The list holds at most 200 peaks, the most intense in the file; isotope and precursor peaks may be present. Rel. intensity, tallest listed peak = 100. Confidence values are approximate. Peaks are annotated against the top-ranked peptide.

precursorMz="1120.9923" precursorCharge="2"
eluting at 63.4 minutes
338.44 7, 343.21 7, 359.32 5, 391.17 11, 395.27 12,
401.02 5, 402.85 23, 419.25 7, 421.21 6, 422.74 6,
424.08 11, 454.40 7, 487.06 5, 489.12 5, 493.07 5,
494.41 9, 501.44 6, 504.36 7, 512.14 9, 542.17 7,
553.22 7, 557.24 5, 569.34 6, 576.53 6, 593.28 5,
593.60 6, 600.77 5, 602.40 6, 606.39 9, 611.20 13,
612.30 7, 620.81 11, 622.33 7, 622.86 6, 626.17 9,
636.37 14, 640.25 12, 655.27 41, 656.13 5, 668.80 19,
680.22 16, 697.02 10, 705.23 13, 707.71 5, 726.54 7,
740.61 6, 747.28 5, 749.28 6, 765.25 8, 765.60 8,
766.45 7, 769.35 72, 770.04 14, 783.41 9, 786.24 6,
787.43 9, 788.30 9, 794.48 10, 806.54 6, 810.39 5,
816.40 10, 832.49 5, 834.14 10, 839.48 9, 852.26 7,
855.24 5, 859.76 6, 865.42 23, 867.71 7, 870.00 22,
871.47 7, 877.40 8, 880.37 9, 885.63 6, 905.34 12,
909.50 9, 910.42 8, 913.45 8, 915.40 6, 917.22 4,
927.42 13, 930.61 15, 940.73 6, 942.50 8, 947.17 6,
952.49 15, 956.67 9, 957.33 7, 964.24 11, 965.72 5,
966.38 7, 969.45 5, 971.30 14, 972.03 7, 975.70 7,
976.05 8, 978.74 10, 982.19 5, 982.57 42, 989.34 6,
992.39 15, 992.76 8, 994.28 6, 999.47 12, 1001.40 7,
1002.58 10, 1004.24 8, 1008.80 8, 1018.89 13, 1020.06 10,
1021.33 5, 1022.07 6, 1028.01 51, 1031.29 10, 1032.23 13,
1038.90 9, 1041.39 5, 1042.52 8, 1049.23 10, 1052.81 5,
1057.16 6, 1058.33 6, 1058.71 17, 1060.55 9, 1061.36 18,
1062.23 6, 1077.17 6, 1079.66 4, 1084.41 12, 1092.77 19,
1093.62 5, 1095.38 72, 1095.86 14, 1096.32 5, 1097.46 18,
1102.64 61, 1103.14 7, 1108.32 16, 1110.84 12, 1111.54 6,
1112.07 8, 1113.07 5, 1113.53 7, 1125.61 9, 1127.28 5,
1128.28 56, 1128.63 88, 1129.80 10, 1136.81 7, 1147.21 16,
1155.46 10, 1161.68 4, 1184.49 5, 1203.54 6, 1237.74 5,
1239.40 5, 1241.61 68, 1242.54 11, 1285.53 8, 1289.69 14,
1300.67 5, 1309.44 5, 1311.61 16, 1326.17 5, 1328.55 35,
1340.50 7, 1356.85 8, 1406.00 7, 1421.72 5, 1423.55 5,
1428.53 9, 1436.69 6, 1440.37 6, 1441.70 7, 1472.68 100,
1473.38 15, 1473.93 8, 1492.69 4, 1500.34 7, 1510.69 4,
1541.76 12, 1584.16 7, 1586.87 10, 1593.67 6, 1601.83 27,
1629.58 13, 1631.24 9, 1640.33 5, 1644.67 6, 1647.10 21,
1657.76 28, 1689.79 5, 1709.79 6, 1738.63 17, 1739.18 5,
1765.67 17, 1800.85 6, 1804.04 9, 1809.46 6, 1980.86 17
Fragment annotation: 424.08 -> y3, 622.33 -> b7-H2O, 640.25 -> b7, 655.27 -> y5, 656.13 -> y5 isotope, 769.35 -> b8, 783.41 -> y6, 870.00 -> y15++, 909.50 -> b18++, 1028.01 -> y19++, 1095.38 -> b12-H2O, 1111.54 -> y9-NH3, 1113.53 -> b12, 1128.63 -> y9, 1129.80 -> y9 isotope, 1241.61 -> y10, 1242.54 -> y10 isotope, 1311.61 -> b14, 1328.55 -> y11, 1472.68 -> y13, 1586.87 -> b16, 1601.83 -> y14, 1657.76 -> b17, 1800.85 -> b18-NH3, 1980.86 -> b19
Interpretation: ADASSAHEGSSLPTFQAC[Carbamidomethyl]YNK - 99%
Calculated mass: 2239.9804 Da | Cleavages seen: 13 of 20 | Protein match: phosphoenolpyruvate carboxylase (AB1Y20_013305, A0AB34IN59) | Protein's organism: Prymnesium parvum | Stretches of unproven order: A1-D2, A3-A6, G9-S10, P13-T14, N20-K21

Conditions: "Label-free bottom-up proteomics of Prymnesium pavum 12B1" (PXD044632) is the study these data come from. The sample was obtained from Prymnesium parvum. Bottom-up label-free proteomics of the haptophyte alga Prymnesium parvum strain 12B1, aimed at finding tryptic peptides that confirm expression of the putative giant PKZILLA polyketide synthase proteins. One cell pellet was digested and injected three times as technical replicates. Recorded for this sample: strain: 12B1; material: lyophilized cell pellet; extract: tryptic peptides (urea/SDS lysate). The peptides result from digestion with trypsin. The mass spectrometer used was Orbitrap Fusion, with CID as the fragmentation method. The fragment scans are low resolution (about ±0.5 m/z).